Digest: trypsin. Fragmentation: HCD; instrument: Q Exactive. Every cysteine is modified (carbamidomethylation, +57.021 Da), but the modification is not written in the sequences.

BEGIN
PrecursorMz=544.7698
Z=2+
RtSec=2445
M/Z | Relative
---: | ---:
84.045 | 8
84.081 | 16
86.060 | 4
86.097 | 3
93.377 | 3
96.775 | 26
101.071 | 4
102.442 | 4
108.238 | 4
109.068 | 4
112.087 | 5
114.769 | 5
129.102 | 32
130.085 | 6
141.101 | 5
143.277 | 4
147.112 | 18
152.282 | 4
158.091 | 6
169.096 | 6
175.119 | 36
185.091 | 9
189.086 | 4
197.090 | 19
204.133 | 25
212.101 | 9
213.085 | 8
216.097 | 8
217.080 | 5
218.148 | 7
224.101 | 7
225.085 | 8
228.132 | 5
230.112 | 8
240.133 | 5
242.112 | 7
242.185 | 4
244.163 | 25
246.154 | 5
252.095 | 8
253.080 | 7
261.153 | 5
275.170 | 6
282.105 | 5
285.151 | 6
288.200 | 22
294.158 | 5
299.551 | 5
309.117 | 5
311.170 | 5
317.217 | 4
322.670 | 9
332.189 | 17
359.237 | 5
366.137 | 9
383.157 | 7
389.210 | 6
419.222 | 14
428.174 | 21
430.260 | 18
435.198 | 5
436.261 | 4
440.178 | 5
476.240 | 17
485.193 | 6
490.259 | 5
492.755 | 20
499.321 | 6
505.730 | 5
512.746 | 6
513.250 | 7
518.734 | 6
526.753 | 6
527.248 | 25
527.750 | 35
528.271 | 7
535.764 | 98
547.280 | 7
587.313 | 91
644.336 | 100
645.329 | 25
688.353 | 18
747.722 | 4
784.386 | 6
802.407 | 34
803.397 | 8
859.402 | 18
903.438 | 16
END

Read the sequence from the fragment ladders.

Given a precursor m/z of 544.7698 and a charge of 2+, the neutral mass equals 1087.525 Da.

In the y series, reading runs from the C-terminus and begins at water plus a proton (19.018):
y1 147.112: +128.094 = K
y2 218.148: +71.036 = A
y3 275.170: +57.022 = G
y4 332.189: +57.019 = G
y5 419.222: +87.033 = S
y6 490.259: +71.037 = A
y7 587.313: +97.054 = P
y8 688.353: +101.040 = T
y9 802.407: +114.054 = N
y10 903.438: +101.031 = T
Gap from the last y ion to MH+: 185.09 = tentatively A + N, or G + Q, order unknown

Together the steps give <gap 185.09>TNTPASGGAK, with each open stretch written as its mass.

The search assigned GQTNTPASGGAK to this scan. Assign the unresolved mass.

GQ accounts for the 185.09 gap (calc. 185.080).
Its calculated mass is 1087.526 Da, and the precursor gives 1087.525.

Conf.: confident
Ion assignments:
84.05 → Imm-Q-NH3
84.08 → Imm-K-NH3
101.07 → Imm-Q
129.10 → y1-H2O
130.09 → y1-NH3
147.11 → y1
158.09 → a2
216.10 → int ASG
218.15 → y2
275.17 → y3
285.15 → y7-H2O^2+
294.16 → y7^2+
332.19 → y4
419.22 → y5
485.19 → b5-NH3
490.26 → y6
535.76 → parent-H2O^2+
587.31 → y7
688.35 → y8
784.39 → y9-H2O
802.41 → y9
903.44 → y10